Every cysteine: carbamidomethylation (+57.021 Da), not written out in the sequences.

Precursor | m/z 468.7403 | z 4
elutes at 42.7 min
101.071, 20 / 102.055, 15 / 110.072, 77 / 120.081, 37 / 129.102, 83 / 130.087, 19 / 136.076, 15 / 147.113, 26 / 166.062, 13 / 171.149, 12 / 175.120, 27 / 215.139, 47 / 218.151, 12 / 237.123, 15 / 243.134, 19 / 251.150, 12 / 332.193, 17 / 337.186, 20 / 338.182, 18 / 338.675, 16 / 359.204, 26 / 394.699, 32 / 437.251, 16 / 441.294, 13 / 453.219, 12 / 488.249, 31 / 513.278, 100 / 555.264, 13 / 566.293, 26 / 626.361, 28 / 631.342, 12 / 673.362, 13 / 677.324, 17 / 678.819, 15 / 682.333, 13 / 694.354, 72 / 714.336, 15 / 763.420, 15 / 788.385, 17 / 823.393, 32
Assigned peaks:
| m/z | ion |
|---|---|
| 147.113 | y1 +K |
| 218.151 | y2 +A |
| 332.193 | y3 +N |
| 631.342 | y6 +DAI |
| 555.264 | y10++ |
| 513.278 | b4 |
| 626.361 | b5 +I |
| 763.420 | b6 +H |
| 488.249 | b8++ +PD |
| 678.819 | b11++ +HED |
| 714.336 | b12++ +A |
| 129.102 | y1-H2O |
| 130.087 | y1-NH3 |
| 101.071 | imm. Q |
| 102.055 | imm. E |
| 110.072 | imm. H |
Shortlist:
- RLQDIHPDHEDAINAK [99%]
Modifications: none | Elemental formula: C79H126N26O27 | Theoretical neutral mass: 1870.9286 Da | Precursor mass error: +1.9 ppm | Backbone bonds with an ion: 10 of 15 | Precursor neutral mass: 1870.932 Da | Residues whose order the peaks leave open: R1-D4, P7-D8, H9-E10

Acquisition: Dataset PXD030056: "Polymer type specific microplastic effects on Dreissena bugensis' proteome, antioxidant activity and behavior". Taxon: Dreissena rostriformis bugensis. Experimental condition: material: digestive gland. Proteolytic enzyme: trypsin. Which instrument? Q Exactive HF-X.